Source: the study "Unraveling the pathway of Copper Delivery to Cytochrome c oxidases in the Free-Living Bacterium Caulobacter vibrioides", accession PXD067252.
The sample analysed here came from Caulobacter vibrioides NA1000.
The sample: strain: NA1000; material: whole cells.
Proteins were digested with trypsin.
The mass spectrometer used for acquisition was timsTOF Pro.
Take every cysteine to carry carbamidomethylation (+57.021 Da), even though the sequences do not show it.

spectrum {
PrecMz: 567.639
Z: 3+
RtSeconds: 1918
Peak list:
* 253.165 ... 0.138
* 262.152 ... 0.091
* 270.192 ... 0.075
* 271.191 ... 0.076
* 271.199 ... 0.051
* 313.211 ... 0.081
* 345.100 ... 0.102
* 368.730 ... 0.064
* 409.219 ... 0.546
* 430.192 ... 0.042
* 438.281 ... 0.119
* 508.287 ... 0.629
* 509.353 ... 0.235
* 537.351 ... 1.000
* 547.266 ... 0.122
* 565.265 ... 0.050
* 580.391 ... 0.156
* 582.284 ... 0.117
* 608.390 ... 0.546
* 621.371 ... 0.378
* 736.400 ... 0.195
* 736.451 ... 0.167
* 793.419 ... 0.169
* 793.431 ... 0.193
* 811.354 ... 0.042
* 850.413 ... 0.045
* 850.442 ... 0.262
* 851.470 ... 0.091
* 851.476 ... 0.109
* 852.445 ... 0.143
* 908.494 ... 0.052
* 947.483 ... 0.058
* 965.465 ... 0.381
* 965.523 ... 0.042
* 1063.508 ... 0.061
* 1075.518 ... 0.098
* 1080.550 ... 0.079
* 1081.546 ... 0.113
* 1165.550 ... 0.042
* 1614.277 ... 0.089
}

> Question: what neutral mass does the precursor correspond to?
The neutral mass is 1699.895 Da, from (m/z − 1.00728) × 3.

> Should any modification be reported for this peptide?
None.

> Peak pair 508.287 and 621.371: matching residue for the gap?
For a gap of 113.084, the match is leucine or isoleucine (L/I), with residue mass 113.084.

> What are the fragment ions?
262.152: y2; 409.219: y3; 508.287: y4; 621.371: y5; 736.400: y6; 793.419: y7; 850.442: y8; 965.465: y9; 547.266: y10²⁺; 270.192: b2; 438.281: b4; 537.351: b5; 608.390: b6; 736.451: b7; 368.730: b7²⁺; 851.476: b8; 908.494: b9; 965.523: b10; 1080.550: b11; 1075.518: y10-H2O; 253.165: b2-NH3; 1063.508: b11-NH3; 509.353: a5; 580.391: a6

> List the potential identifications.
{"IRPAVAQDGGDIVFSR": 0.99}

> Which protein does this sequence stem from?
Mitochondrial-type Fe-S cluster assembly protein NFU (CCNA_00060, A0A0H3C5V1), residues 127 to 142.